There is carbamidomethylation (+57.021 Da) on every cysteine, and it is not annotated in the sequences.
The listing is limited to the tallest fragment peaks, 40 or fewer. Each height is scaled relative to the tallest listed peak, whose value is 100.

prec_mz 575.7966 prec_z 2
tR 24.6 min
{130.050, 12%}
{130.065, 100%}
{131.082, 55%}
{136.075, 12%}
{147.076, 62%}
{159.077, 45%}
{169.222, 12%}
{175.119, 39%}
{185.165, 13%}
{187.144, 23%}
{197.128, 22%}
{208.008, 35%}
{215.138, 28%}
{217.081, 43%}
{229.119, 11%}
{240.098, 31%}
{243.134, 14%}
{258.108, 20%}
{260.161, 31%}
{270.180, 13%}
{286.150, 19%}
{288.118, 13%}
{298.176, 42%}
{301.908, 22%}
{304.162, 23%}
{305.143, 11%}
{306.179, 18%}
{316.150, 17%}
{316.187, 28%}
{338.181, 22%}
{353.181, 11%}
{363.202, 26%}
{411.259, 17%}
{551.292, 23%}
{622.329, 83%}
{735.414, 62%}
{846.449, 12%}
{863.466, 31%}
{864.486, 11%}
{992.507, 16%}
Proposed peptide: SAEQLANVYR
Confidence: confident, 99%
Alternative assignments: nothing close
Modifications: none; Chemical formula: C49H79N15O17; Precursor neutral mass: 1149.579 Da
Labelled peaks: a2 131.082, immonium Y 136.075, b2 159.077, y1 175.119, b3 288.118, y2 338.181, y4 551.292, y5 622.329, y6 735.414, y7-NH3 846.449, y7 863.466, y8 992.507

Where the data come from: The proteins had been digested by trypsin. Fragmentation was carried out by HCD, with Q Exactive as the instrument.